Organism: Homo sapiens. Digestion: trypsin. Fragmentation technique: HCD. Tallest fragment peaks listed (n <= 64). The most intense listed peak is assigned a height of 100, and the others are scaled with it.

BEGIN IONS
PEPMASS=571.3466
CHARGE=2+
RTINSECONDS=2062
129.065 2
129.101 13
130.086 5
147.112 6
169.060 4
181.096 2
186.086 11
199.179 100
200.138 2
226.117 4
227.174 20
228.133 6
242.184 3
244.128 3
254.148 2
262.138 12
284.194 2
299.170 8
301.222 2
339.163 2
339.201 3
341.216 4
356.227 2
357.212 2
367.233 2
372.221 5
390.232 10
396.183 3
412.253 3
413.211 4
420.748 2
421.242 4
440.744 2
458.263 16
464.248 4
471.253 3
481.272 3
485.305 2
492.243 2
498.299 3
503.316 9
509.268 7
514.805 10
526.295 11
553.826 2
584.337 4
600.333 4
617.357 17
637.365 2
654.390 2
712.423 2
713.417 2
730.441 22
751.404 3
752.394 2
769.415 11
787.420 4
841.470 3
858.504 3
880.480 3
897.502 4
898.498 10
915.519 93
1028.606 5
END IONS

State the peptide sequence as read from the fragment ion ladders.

The precursor's neutral mass is 1140.679 Da, given m/z 571.3466 and charge 2+.

Here is the y series, read from the C-terminus and starting from water plus a proton (19.018):
y1 147.112: +128.094 = K
y2 262.138: +115.026 = D
y3 390.232: +128.094 = K
y4 503.316: +113.084 = L/I
y5 617.357: +114.041 = N
y6 730.441: +113.084 = L/I
y7 858.504: +128.063 = Q
y8 915.519: +57.015 = G
y9 1028.606: +113.087 = L/I
Beyond the last y ion, up to the whole peptide (MH+): 113.08 = L/I

From a start of one proton (1.007), the b ions read from the N-terminal end:
b2 227.174: +226.167 = perhaps L/I + L/I
b3 284.194: +57.020 = G
b4 412.253: +128.059 = Q

LIGQLNLKDK matches; calculated mass 1140.687 Da. The steps do not tell L from I, so the letters chosen there are not shown by the ladders.

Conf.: 99%
Annotated peaks: 199.18: a(2) | 915.52: y(8) | 730.44: y(6) | 227.17: b(2) | 617.36: y(5) | 458.26: y(8)^2 | 129.10: y(1)-H2O | 262.14: y(2) | 186.09: int. GQ | 390.23: y(3) | 514.81: y(9)^2 | 898.50: y(8)-NH3 | 503.32: y(4) | 299.17: int. IGQ | 228.13: int. LN | 147.11: y(1) | 1028.61: y(9) | 372.22: y(3)-H2O | 130.09: y(1)-NH3 | 897.50: y(8)-H2O | 600.33: y(5)-NH3 | 341.22: int. LNL | 413.21: int. GQLN | 421.24: y(7)-NH3^2 | 412.25: b(4) | 244.13: y(2)-H2O | 242.18: int. LK | 858.50: y(7) | 841.47: y(7)-NH3 | 471.25: int. NLKD | 498.30: b(9)^2 | 357.21: y(6)-NH3^2 | 713.42: y(6)-NH3 | 284.19: b(3) | 200.14: int. LN-CO | 485.31: y(4)-H2O | 420.75: y(7)-H2O^2 | 356.23: int. NLK